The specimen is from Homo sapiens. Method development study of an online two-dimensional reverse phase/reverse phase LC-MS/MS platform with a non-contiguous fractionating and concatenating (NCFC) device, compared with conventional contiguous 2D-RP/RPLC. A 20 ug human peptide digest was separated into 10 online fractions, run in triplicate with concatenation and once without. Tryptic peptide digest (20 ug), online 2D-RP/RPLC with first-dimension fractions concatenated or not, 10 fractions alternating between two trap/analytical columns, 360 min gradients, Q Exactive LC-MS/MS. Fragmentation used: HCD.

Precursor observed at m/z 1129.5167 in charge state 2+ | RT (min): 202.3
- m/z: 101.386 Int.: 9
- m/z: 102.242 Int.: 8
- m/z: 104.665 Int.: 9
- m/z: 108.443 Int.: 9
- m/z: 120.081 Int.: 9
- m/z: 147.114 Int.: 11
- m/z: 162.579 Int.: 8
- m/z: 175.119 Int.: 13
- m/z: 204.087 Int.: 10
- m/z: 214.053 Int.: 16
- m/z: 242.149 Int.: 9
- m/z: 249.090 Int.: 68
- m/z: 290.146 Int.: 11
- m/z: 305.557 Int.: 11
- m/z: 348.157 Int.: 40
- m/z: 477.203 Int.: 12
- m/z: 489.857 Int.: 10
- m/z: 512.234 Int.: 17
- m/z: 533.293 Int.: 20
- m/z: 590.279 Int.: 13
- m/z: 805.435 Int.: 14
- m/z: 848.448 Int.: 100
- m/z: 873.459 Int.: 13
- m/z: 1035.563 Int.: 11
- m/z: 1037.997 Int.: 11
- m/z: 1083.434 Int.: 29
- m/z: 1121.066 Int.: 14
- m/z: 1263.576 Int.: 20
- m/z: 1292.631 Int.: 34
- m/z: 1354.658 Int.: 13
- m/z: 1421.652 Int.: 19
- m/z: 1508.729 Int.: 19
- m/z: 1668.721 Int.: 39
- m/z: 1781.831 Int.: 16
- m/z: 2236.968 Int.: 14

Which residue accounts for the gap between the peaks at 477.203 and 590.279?
The peaks are 113.076 apart, matching leucine or isoleucine (L/I) with residue mass 113.084.

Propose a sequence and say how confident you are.
TM(+15.99)VELC(+57.02)SEDDTLPAFSVEAK (confidence 0.99)

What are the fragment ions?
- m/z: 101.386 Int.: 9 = n/a
- m/z: 102.242 Int.: 8 = n/a
- m/z: 104.665 Int.: 9 = n/a
- m/z: 108.443 Int.: 9 = n/a
- m/z: 120.081 Int.: 9 = F immonium
- m/z: 147.114 Int.: 11 = y1+
- m/z: 162.579 Int.: 8 = n/a
- m/z: 175.119 Int.: 13 = n/a
- m/z: 204.087 Int.: 10 = n/a
- m/z: 214.053 Int.: 16 = n/a
- m/z: 242.149 Int.: 9 = n/a
- m/z: 249.090 Int.: 68 = b2+
- m/z: 290.146 Int.: 11 = n/a
- m/z: 305.557 Int.: 11 = n/a
- m/z: 348.157 Int.: 40 = b3+
- m/z: 477.203 Int.: 12 = b4+
- m/z: 489.857 Int.: 10 = n/a
- m/z: 512.234 Int.: 17 = n/a
- m/z: 533.293 Int.: 20 = y5+
- m/z: 590.279 Int.: 13 = b5+
- m/z: 805.435 Int.: 14 = n/a
- m/z: 848.448 Int.: 100 = y8+
- m/z: 873.459 Int.: 13 = n/a
- m/z: 1035.563 Int.: 11 = n/a
- m/z: 1037.997 Int.: 11 = n/a
- m/z: 1083.434 Int.: 29 = n/a
- m/z: 1121.066 Int.: 14 = n/a
- m/z: 1263.576 Int.: 20 = n/a
- m/z: 1292.631 Int.: 34 = y12+
- m/z: 1354.658 Int.: 13 = n/a
- m/z: 1421.652 Int.: 19 = y13+
- m/z: 1508.729 Int.: 19 = y14+
- m/z: 1668.721 Int.: 39 = y15+
- m/z: 1781.831 Int.: 16 = y16+
- m/z: 2236.968 Int.: 14 = n/a

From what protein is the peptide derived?
IgGFc-binding protein (FCGBP, Q9Y6R7), residues 497 to 516.